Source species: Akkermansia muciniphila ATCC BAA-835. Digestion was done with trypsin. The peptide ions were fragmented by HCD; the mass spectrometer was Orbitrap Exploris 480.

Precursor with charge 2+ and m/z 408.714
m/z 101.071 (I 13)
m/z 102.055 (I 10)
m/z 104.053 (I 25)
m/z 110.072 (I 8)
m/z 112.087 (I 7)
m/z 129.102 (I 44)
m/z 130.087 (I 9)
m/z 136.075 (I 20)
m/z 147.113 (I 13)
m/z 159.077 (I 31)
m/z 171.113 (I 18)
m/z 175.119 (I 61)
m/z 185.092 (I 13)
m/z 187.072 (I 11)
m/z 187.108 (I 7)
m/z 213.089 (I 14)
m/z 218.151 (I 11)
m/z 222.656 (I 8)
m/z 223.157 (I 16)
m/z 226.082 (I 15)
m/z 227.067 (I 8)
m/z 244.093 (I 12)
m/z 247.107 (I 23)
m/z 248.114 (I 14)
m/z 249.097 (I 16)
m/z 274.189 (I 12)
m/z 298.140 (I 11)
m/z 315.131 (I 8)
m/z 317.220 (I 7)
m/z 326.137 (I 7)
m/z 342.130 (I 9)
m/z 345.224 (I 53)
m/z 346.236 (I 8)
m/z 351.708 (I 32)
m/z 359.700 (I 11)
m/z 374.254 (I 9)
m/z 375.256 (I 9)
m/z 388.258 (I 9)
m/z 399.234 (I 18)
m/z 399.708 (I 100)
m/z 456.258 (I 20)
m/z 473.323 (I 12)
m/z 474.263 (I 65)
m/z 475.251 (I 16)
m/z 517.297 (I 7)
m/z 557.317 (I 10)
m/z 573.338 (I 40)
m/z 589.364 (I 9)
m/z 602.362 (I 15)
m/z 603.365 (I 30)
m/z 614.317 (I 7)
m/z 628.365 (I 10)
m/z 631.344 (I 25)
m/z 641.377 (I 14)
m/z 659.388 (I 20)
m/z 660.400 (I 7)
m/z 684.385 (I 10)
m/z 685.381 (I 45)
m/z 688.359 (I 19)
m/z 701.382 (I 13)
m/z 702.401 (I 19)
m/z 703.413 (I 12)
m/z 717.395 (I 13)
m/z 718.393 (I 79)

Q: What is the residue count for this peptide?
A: A total of 7 residues.

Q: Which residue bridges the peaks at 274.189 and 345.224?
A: Gap: 71.035 | Match: alanine (A) | Residue mass: 71.037

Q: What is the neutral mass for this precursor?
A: Mass (neutral) 815.413 Da, computed as (m/z − 1.00728) × 2.

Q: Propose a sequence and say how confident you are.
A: QDVEAVR (confident, 99%)

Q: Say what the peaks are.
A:
m/z 101.07: a1
m/z 102.06: immonium E
m/z 112.09: immonium R-NH3
m/z 175.12: y1
m/z 226.08: b2-H2O
m/z 227.07: b2-NH3
m/z 244.09: b2
m/z 274.19: y2
m/z 326.14: b3-NH3
m/z 345.22: y3
m/z 399.71: precursor-H2O 2+
m/z 456.26: y4-H2O
m/z 474.26: y4
m/z 573.34: y5
m/z 688.36: y6

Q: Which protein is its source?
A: Endonuclease III (nth, B2UP17), residues 68 to 74.

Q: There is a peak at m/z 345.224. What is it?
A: Peak m/z 345.224 -> y3: the last 3 residues (AVR), charge 1+.

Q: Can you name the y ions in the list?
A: y1, y2, y3, y4, y5 and y6.